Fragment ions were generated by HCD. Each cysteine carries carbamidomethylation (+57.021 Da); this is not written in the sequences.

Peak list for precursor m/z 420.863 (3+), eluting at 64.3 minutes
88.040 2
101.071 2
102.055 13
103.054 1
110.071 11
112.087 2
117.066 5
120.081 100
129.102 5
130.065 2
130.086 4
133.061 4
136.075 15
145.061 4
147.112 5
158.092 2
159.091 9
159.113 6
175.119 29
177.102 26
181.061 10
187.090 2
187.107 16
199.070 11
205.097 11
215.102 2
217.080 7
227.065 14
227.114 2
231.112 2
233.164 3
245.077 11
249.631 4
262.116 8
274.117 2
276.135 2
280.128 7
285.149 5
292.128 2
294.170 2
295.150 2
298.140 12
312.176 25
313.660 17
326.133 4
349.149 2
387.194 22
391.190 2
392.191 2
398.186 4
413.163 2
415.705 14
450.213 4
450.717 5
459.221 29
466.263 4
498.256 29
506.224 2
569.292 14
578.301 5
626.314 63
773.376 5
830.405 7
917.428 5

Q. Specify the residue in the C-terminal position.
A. Arginine, i.e. R.

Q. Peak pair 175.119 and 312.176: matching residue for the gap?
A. Taking the difference yields 137.057, in agreement with histidine (H), residue mass 137.059.

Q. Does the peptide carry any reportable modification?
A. No, none to report.

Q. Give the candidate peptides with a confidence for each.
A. EDVSGFGAWHR
Confidence in the match: 0.99
Alternative assignments: n/a

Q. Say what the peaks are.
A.
- immonium F, 120.081
- y5, 626.314
- y8^2, 459.221
- y3, 498.256
- y1, 175.119
- int(GF-CO), 177.102
- y2, 312.176
- y6^2, 387.194
- y5^2, 313.660
- int(VS), 187.107
- y4, 569.292
- y7^2, 415.705
- b2-H2O, 227.065
- a1, 102.055
- immonium H, 110.071
- b2, 245.077
- int(GF), 205.097
- immonium W, 159.091
- int(GFG), 262.116
- y7, 830.405
- a2, 217.080
- int(VS-CO), 159.113
- y4^2, 285.149
- y8, 917.428
- int(SG-CO), 117.066
- y6, 773.376
- y8-H2O^2, 450.213
- y3^2, 249.631
- int(SG), 145.061
- b3-H2O, 326.133
- y2-NH3, 295.150
- y1-NH3, 158.092
- immonium D, 88.040
- int(SGF-H2O), 274.117
- int(SGF), 292.128
- int(SGFG), 349.149
- int(FGA), 276.135
- b4-H2O, 413.163
- int(DV), 215.102
- immonium R-NH3, 112.087

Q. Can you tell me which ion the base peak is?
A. The peak at m/z 120.081 is immonium F: the immonium ion of phenylalanine.

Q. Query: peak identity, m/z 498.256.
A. m/z 498.256 = y3; the last 3 residues (WHR), charge 1+.

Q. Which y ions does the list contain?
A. y1, y2, y3, y4, y5, y6, y7 and y8.

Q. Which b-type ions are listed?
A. b2.